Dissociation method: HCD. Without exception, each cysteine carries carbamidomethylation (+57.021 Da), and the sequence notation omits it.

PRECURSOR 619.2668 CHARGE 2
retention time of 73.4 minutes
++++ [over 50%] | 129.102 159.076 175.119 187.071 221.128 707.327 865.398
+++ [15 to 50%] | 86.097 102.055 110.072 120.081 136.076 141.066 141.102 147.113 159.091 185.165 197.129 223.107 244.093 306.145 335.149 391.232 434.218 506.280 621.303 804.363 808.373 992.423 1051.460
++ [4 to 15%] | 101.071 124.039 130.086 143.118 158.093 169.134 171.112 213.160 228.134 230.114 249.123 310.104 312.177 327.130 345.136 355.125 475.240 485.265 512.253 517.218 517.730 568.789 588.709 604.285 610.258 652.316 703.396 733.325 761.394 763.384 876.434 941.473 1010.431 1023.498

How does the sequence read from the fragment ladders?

In neutral form, the 2+ precursor at m/z 619.2668 has a mass of 1236.519 Da.

y ions in order from the C-terminus, measured from water plus a proton (19.018):
y1 175.119: +156.101 = R
y2 335.149: +160.030 = C(+57.02)
y3 434.218: +99.069 = V
y5 707.327: +273.109 = a gap, perhaps C(+57.02) + L/I, or S + W
y6 808.373: +101.046 = T
y7 865.398: +57.025 = G
y? 1051.460: +186.062 = a gap, perhaps W, or A + D, or E + G
Last y ion to whole peptide (MH+): 186.07 = a gap, perhaps W, or A + D, or E + G

Here is the b series, read from the N-terminus and starting from a proton (1.007):
b? 187.071: +186.064 = a gap, perhaps W, or A + D, or E + G
b? 244.093: +57.022 = G

Given the precursor mass, the b ion at 244.093 and the y ion at 865.398 break bonds that are 129.04 apart: E

The steps fix <gap 186.064>GEGT<gap 273.109>VCR, where a mass stands for residues that they leave open.

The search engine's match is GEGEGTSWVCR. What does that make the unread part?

The gap of 186.064 is GE, calculated 186.064.
The gap of 273.109 is SW, calculated 273.111.
Whole peptide: calculated 1236.519 Da, measured 1236.519.

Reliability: 99%
Peak assignments: 187.071 b2, 865.398 y7, 159.076 a2, 175.119 y1, 707.327 y5, 244.093 b3, 434.218 y3, 335.149 y2, 1051.460 y9, 808.373 y6, 102.055 imm(E), 159.091 imm(W), 158.093 y1-NH3, 610.258 parent-H2O^2, 355.125 b4-H2O